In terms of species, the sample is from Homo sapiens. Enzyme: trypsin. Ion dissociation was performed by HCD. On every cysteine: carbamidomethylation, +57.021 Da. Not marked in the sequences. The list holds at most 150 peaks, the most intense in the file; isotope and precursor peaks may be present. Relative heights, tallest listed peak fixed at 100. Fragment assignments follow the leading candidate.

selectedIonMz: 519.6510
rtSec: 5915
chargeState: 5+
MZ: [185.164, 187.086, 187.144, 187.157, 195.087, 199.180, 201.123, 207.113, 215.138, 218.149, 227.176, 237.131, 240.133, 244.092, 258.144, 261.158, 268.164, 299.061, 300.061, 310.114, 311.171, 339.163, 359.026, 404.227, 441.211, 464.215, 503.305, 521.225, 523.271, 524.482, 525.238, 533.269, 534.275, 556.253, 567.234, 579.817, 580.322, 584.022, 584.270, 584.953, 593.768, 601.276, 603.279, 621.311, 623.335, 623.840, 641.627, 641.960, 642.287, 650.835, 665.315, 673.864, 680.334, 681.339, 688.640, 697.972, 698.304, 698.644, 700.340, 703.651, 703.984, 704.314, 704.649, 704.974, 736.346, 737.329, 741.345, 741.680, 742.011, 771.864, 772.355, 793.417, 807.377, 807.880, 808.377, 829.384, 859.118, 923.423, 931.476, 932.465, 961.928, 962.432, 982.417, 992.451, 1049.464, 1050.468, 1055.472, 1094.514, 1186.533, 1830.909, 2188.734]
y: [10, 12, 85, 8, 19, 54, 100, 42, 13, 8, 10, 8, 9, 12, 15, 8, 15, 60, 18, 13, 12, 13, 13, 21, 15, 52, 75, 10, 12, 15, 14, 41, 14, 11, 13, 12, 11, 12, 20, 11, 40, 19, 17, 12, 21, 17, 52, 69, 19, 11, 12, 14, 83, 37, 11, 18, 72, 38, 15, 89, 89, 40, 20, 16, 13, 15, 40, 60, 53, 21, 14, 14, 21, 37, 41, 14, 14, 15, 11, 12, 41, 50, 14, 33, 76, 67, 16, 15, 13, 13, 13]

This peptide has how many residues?
23 residues.

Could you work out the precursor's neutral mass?
From (m/z − 1.00728) × 5 we get 2593.219 Da.

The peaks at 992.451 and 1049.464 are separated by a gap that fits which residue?
The match is glycine (G): gap 57.013, residue mass 57.021.

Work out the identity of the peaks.
464.215 (y4); 601.276 (y5); 700.340 (y6); 829.384 (y7); 992.451 (y8); 1049.464 (y9); 525.238 (y9 2+); 1186.533 (y10); 593.768 (y10 2+); 736.346 (y12 2+); 771.864 (y13 2+); 807.377 (y14 2+); 584.270 (y15 3+); 603.279 (y16 3+); 961.928 (y17 2+); 641.627 (y17 3+); 703.651 (y18 3+); 741.345 (y19 3+); 201.123 (b2); 665.315 (b18 3+); 1094.514 (b20 2+); 258.144 (y2-H2O); 310.114 (internal DGH); 641.960 (y17 3+ iso1); 703.984 (y18 3+ iso1); 704.314 (y18 3+ iso2); 704.649 (y18 3+ iso3); 741.680 (y19 3+ iso1); 742.011 (y19 3+ iso2); 807.880 (y14 2+ iso1); 808.377 (y14 2+ iso2); 962.432 (y17 2+ iso1); 1050.468 (y9 iso1)

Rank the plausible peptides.
TVATLWDGHAAVWHGYEVHGMEK (prob. 99%)

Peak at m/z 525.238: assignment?
m/z 525.238 is identified as y9 2+, representing the last 9 residues (GYEVHGMEK), charge 2+.

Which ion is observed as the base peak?
m/z 201.123 is labelled b2, which refers to the first 2 residues (TV), charge 1+.

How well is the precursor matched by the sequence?
The calculated m/z comes out at 519.6507, for an error of +0.5 ppm.

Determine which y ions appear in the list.
y4, y5, y6, y7, y8, y9, y10, y12, y13, y14, y15, y16, y17, y18 and y19.